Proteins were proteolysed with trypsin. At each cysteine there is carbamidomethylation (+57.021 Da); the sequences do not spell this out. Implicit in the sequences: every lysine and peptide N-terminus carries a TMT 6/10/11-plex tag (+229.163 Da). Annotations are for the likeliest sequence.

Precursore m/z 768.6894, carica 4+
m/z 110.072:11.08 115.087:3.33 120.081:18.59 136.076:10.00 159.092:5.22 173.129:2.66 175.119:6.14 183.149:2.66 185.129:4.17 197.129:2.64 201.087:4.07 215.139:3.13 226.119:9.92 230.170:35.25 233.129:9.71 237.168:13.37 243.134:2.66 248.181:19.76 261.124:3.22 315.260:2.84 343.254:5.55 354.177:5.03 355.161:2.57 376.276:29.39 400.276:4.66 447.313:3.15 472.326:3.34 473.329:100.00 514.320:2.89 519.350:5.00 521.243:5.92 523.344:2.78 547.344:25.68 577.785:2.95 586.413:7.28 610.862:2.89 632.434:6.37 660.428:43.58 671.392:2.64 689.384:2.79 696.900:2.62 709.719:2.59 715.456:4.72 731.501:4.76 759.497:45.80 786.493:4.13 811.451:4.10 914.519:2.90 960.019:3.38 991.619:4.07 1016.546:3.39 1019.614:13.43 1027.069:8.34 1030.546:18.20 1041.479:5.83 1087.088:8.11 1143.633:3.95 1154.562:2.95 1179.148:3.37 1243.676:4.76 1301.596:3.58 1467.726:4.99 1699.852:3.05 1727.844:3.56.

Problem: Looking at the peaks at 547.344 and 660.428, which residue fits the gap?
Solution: Difference 113.084, in line with leucine or isoleucine (L/I) (residue mass 113.084).

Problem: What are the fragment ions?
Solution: 120.081 imm F | 136.076 imm Y | 185.129 internal LA | 197.129 internal VP | 201.087 internal AE | 215.139 internal EI-CO | 226.119 internal PQ | 230.170 whole tag | 233.129 internal PY-CO | 237.168 y2(2+) | 243.134 internal EI | 261.124 internal PY | 315.260 a1 | 343.254 b1 | 354.177 internal PQQ | 376.276 y1 | 400.276 b2 | 473.329 y2 | 519.350 a3 | 547.344 b3 | 586.413 y3 | 632.434 a4 | 660.428 b4 | 715.456 y4 | 731.501 a5 | 759.497 b5 | 786.493 y5 | 914.519 y14(2+) | 991.619 a7 | 1019.614 b7 | 1027.069 y16(2+) | 1030.546 b16(2+) | 1087.088 b17(2+) | 1143.633 b18(2+) | 1179.148 b19(2+) | 1243.676 b20(2+)

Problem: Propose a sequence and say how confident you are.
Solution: LGFIVPYPQQAAMREEILAELPK [0.99]